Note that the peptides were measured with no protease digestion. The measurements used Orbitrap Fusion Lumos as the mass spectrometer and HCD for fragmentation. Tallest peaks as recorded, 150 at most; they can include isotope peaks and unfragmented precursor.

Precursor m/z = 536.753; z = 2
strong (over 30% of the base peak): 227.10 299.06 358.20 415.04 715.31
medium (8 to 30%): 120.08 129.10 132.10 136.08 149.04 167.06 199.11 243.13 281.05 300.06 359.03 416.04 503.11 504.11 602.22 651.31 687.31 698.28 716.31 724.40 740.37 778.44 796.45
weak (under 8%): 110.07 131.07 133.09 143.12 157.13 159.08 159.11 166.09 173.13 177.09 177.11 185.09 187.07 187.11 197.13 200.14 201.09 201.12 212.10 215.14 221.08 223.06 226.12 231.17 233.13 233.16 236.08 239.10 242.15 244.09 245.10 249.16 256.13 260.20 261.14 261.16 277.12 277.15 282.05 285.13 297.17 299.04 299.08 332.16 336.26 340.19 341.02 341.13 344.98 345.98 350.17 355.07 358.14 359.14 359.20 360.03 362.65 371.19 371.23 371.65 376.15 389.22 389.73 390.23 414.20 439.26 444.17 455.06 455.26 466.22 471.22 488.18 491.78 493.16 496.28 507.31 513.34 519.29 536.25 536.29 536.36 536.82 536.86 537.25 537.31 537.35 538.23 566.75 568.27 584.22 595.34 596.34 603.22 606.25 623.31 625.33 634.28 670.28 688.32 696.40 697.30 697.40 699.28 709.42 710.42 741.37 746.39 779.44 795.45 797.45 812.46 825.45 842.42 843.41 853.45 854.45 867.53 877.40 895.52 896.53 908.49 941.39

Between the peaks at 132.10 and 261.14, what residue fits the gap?
Observed difference: 129.04. Matching residue: glutamate (E). Residue mass: 129.04.

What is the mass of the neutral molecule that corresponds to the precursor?
From (m/z − 1.00728) × 2 we get 1071.491 Da.

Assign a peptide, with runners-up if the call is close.
M(ox)PNENIPEL
Match probability: 0.99

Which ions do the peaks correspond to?
132.10	y1
261.14	y2
358.20	y3
245.10	b2
359.14	b3
488.18	b4
602.22	b5
715.31	b6
941.39	b8
243.13	y2-H2O
340.19	y3-H2O
341.13	b3-H2O
538.23	b5-CH4SO
584.22	b5-H2O
651.31	b6-CH4SO
697.30	b6-H2O
698.28	b6-NH3
877.40	b8-CH4SO
687.31	a6
358.14	int(NEN)
471.22	int(NENI)
568.27	int(PNENI)
359.20	y3 isotope
603.22	b5 isotope
688.32	a6 isotope
699.28	b6-NH3 isotope
716.31	b6 isotope

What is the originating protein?
Nuclear receptor-binding protein (NRBP1, Q9UHY1), residues 481 to 489.

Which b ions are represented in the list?
b2, b3, b4, b5, b6 and b8.